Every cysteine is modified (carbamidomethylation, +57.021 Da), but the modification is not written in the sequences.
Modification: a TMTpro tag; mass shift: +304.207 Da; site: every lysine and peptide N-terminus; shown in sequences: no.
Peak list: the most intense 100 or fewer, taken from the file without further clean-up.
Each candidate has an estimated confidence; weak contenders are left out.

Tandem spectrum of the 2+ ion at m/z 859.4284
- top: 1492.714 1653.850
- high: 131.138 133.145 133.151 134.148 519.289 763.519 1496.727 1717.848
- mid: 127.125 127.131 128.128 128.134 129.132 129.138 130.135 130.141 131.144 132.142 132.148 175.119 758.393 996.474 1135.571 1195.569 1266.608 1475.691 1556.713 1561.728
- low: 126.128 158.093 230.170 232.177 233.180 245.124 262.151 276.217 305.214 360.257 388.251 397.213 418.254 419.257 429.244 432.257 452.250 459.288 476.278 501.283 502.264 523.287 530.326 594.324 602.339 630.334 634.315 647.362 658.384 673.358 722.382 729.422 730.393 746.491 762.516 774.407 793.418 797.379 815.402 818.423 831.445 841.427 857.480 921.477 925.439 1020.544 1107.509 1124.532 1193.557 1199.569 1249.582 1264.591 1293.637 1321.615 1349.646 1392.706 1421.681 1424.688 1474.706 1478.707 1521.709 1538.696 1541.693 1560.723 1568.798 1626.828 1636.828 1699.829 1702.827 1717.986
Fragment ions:
134.148	reporter ion
1717.848	precursor
519.289	y5
133.145	reporter ion
133.151	reporter ion
131.138	reporter ion
132.142	reporter ion
132.148	reporter ion
130.141	reporter ion
131.144	reporter ion
129.132	reporter ion
128.128	reporter ion
130.135	reporter ion
1266.608	y12
127.125	reporter ion
128.134	reporter ion
129.138	reporter ion
1135.571	b8-CH4SO
127.131	reporter ion
1195.569	y11
175.119	y1
996.474	y9
126.128	reporter ion
658.384	b4-CH4SO
1124.532	y10
452.250	b1
459.288	b2-CH4SO
530.326	b3-CH4SO
857.480	b6-CH4SO
305.214	cleaved tag
245.124	y2-NH3
729.422	b5-CH4SO
722.382	b4
925.439	y8
1199.569	b8
797.379	y7
594.324	b3
921.477	b6
262.151	y2
502.264	y5-NH3
793.418	b5
1249.582	y12-NH3
634.315	y6
432.257	y4
523.287	b2
1107.509	y10-NH3
501.283	y5-H2O
1392.706	b11-CH4SO
1293.637	b10-CH4SO
158.093	y1-NH3
1020.544	b7-CH4SO
Top candidate: M(ox)AAQAQYDSAVSR
Est. probability: 0.99
Other contenders: none found
Intensity explained: 51%
Bond coverage: 11 of 12
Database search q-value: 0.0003
Stretches of unproven order: A10-V11

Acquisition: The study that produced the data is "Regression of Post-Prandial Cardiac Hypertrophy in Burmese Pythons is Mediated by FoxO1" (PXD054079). organism=Python bivittatus. Sample conditions: material: heart ventricle tissue; mixed: pooled feeding timepoints (TMT multiplex). Protease used: trypsin. Spectrometer: Q Exactive HF-X. Fragments with a clear isotope pattern were recalculated as singly charged ions.